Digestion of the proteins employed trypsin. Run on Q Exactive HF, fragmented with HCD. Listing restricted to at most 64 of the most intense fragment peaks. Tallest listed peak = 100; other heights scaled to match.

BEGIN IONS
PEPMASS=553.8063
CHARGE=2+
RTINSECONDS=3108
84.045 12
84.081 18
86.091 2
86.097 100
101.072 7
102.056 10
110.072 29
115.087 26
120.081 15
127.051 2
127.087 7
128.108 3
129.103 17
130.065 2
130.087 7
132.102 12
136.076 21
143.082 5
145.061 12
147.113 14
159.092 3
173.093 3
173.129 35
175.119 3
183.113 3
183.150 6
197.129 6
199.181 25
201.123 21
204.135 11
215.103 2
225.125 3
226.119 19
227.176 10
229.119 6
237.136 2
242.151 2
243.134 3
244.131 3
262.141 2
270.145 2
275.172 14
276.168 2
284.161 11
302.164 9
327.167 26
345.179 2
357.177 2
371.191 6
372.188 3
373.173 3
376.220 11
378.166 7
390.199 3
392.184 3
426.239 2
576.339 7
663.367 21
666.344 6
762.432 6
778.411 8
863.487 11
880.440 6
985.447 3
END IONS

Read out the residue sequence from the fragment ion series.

Since the precursor at m/z 553.8063 has charge 2+, its neutral mass is 1105.598 Da.

y series (read from the C-terminus; start 19.018, water plus a proton):
y1 147.113: +128.095 = K
y2 204.135: +57.022 = G
y3 275.172: +71.037 = A
y4 376.220: +101.048 = T
y6 576.339: +200.119 = a mass that would fit L/I + S, or T + V
y7 663.367: +87.028 = S
y8 762.432: +99.065 = V
y9 863.487: +101.055 = T
The gap from the last y ion to the whole peptide (MH+) is 243.12, which corresponds to a mass that would fit D + K, or G + W, or R + S

The b ions, taken from the N-terminus, build up from a proton (1.007):
b(n) 145.061: +144.054 = a mass that would fit G + S
b(n) 244.131: +99.070 = V
b(n) 345.179: +101.048 = T

Putting the steps together: <gap 144.054>VTVS<gap 200.119>TAGK. This is not a full sequence.

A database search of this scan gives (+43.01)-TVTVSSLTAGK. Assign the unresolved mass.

- (+43.01)-T: calculated 144.053, observed 144.054
- SL: calculated 200.116, observed 200.119
Whole peptide: calculated 1105.598 Da, measured 1105.598.

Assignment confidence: probable, 90%
Fragment annotation: {"147.113": "y1", "204.135": "y2", "275.172": "y3", "376.220": "y4", "576.339": "y6", "663.367": "y7", "762.432": "y8", "863.487": "y9", "145.061": "b1", "244.131": "b2", "345.179": "b3", "129.103": "y1-H2O", "130.087": "y1-NH3", "226.119": "b2-H2O", "327.167": "b3-H2O", "426.239": "b4-H2O", "173.093": "int(TA)", "173.129": "int(VT-CO)", "183.113": "int(VT-H2O)", "201.123": "int(VT)", "84.081": "imm. K-NH3", "86.097": "imm. L/I"}